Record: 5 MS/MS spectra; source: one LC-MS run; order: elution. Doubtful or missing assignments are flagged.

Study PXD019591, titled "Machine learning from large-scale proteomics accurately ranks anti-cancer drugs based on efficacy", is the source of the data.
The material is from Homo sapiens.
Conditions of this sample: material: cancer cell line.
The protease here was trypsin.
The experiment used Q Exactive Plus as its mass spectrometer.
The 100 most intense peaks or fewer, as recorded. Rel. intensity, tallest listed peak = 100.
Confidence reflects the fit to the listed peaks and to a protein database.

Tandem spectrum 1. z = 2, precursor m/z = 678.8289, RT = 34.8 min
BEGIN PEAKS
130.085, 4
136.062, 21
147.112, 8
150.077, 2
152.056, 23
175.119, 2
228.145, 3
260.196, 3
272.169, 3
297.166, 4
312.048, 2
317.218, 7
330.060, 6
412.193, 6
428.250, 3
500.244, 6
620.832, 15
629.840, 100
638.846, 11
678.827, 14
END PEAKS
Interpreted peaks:
147.11	y1
260.20	y2
317.22	y3
228.15	b2
130.09	y1-17
428.25	y4-17
297.17	b3-98
412.19	b4-98
500.24	b10-98^2+
629.84	prec-98^2+
678.83	prec^2+
Best hit: RAS(+79.97)DTSLTQGLK
Confidence in the match: 0.90
Molecular formula: C52H94N17O23P
Cleavages seen: 4 of 11
Taxon: Homo sapiens

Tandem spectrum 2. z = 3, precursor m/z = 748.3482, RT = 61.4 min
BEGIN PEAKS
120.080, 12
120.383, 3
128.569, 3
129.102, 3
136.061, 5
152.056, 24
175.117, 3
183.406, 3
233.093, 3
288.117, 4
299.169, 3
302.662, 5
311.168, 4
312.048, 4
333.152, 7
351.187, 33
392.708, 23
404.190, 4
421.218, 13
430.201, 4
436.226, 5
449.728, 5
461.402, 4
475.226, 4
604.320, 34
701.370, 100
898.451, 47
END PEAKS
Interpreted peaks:
175.12	y1
436.23	y3
604.32	y5
302.66	y5^2+
701.37	y6
351.19	y6^2+
333.15	b3
404.19	b4
475.23	b5
392.71	y7-98^2+
421.22	y8-98^2+
898.45	y9-98
449.73	y9-98^2+
233.09	TM internal
299.17	GIGA internal
120.08	F immonium
Best hit: FGQAATMEGIGAIGGT(+79.97)PPAFNR
Confidence in the match: 0.90
Molecular formula: C95H148N27O32PS
Cleavages seen: 7 of 21
Taxon: Homo sapiens

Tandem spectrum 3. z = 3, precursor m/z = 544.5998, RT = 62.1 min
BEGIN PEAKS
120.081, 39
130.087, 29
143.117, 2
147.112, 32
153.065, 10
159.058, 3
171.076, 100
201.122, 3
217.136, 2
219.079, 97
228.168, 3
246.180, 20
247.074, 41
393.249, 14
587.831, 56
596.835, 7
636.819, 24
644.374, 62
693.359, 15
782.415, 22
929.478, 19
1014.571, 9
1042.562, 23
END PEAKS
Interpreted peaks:
147.11	y1
246.18	y2
393.25	y3
636.82	y11^2+
693.36	y12^2+
247.07	b2
130.09	y1-17
228.17	y2-18
587.83	y11-98^2+
644.37	y12-98^2+
219.08	a2
201.12	SL internal
120.08	F immonium
Best hit: DMLGSLRDS(+79.97)ALFVK
Confidence in the match: 0.50
Other possibilities: DMLGS(+79.97)LRDSALFVK - 0.40
Taxon: Homo sapiens

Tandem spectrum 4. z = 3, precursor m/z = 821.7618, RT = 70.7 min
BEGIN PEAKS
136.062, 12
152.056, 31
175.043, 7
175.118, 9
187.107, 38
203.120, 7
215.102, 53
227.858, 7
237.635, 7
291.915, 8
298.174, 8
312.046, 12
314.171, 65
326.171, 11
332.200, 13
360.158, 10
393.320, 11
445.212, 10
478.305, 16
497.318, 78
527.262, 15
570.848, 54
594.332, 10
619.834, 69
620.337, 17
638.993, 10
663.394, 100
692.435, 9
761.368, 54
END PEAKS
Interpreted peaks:
175.12	y1
497.32	y4
761.37	y6
619.83	y11^2+
215.10	b2
314.17	b3
445.21	b4
663.39	y6-98
332.20	y6-98^2+
570.85	y11-98^2+
187.11	a2
326.17	LPD internal
360.16	MLD internal
620.34	y11^2+ iso1
Best hit: DVVMLDNLPDLPPALVPS(+79.97)PPKR
Confidence in the match: 0.90
Molecular formula: C108H180N27O34PS
Cleavages seen: 7 of 21
Taxon: Homo sapiens

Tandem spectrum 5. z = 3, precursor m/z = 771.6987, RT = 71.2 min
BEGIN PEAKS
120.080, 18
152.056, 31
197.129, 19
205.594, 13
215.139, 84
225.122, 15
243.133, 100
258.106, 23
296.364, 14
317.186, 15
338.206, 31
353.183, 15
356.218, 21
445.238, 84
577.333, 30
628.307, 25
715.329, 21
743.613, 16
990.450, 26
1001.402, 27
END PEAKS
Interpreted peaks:
445.24	y4
1001.40	y9
243.13	b2
356.22	b3
628.31	y6-98
715.33	y7-98
990.45	y10-98
225.12	b2-18
338.21	b3-18
215.14	a2
258.11	QE internal
Best hit: ELLVSALQELESSTSNS(+79.97)PSNK
Confidence in the match: 0.85
Molecular formula: C93H158N25O41P
Cleavages seen: 4 of 20
Taxon: Homo sapiens